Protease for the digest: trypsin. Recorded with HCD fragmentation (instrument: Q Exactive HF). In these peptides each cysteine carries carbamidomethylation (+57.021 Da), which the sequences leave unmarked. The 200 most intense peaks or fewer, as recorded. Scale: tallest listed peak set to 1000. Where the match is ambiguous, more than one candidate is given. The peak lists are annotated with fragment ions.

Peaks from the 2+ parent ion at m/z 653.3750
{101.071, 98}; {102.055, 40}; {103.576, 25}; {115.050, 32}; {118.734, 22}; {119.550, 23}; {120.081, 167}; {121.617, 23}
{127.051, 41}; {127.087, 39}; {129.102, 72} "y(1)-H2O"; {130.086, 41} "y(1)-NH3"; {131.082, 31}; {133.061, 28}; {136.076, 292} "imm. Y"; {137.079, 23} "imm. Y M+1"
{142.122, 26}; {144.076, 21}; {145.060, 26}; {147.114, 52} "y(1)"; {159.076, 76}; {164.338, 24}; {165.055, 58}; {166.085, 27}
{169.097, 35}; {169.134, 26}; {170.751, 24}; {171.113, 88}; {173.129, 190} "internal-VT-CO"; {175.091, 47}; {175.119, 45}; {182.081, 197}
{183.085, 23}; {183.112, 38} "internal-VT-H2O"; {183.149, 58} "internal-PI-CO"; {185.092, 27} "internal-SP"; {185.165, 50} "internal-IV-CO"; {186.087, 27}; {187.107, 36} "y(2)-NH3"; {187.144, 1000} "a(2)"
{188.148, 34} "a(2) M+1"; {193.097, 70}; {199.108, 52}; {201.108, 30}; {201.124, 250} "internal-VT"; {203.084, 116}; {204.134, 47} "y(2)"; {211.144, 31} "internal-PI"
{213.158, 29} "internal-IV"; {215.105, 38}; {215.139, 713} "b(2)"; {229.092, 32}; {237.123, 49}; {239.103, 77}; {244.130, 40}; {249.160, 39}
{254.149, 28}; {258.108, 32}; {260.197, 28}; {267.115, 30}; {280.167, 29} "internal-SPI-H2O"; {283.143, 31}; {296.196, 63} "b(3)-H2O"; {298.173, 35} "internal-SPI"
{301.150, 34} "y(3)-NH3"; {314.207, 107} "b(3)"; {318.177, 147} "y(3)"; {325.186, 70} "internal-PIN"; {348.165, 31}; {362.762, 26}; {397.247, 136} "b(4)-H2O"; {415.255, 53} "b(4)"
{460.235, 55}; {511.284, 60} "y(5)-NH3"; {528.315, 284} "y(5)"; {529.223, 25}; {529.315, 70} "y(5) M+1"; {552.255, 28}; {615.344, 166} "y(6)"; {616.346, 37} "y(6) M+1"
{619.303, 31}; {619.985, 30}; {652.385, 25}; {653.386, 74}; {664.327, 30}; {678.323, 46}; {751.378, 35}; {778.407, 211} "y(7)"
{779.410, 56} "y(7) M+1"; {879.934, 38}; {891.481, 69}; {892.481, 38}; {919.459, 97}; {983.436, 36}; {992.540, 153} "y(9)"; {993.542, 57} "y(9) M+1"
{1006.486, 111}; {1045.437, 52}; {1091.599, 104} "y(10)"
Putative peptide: TIVTIYSPINGK
How sure: 0.99
PTMs: none | Elemental formula: C60H100N14O18 | Calculated mass: 1304.7340 Da | Precursor error: +1.1 ppm | Explained intensity: 63% | Backbone bonds with an ion: 9 of 11 | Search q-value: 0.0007 | Precursor neutral mass: 1304.735 Da | Residues whose order the peaks leave open: T1-I2, P8-I9